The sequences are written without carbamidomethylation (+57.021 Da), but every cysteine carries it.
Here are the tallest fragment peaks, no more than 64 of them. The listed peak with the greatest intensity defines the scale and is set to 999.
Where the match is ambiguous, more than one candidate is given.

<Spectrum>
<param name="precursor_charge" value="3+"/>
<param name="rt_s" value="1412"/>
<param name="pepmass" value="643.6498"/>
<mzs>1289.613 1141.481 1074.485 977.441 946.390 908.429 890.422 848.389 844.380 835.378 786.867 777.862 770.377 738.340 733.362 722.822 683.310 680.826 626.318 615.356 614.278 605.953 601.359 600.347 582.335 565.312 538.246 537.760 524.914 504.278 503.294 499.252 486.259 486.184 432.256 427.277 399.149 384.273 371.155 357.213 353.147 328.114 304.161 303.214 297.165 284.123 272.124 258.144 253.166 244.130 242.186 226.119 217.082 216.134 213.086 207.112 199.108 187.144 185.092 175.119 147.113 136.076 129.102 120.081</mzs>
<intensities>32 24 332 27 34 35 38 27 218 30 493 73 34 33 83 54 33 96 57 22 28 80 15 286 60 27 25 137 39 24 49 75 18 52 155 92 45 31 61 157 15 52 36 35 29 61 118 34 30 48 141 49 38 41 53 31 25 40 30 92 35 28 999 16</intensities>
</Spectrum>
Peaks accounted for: -
First choice: not identified

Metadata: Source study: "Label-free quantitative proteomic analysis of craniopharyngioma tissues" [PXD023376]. The sample under study is from Homo sapiens. Recorded for this sample: material: tumor tissue; clinical group: papillary craniopharyngioma. Enzymatic digestion was performed using trypsin. The fragmentation method was HCD, and the measurements were made on Q Exactive Plus.